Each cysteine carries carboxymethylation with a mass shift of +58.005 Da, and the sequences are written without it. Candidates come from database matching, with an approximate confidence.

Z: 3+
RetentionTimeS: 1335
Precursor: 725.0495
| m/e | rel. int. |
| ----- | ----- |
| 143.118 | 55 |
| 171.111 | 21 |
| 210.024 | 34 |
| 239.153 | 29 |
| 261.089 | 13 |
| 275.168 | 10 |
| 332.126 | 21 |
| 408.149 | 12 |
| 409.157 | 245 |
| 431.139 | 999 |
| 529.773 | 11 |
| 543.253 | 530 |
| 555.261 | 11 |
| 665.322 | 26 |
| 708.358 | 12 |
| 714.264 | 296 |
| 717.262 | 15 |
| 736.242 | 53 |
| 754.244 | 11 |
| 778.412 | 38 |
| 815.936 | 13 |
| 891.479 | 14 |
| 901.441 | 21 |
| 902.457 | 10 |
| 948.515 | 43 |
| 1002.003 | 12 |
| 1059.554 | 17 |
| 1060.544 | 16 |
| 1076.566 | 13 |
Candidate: AVCVLKGDGPVQGIINFEQK - 90%
Formula: C96H157N25O30S
Share of listed intensity explained: 12%
Bond coverage: 9 of 19
Protein: Superoxide dismutase [Cu-Zn] (SOD1, P00441)
Protein's organism: Homo sapiens
Observed mass: 2172.127 Da
Peak annotations:
- 275.168: y2
- 665.322: y5
- 778.412: y6
- 891.479: y7
- 948.515: y8
- 1076.566: y9
- 1002.003: y18²⁺
- 171.111: b2
- 332.126: b3
- 901.441: b9
- 1059.554: y9-NH3
- 529.773: y9-H2O²⁺
- 143.118: a2

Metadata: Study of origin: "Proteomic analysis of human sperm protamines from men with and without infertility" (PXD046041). Sampled organism(s): Homo sapiens. Conditions of this sample: material: sperm; extract: acid-extracted protamines, gel bands of protamine 1 and 2. Digest: trypsin. Instrument used: Orbitrap Fusion Lumos.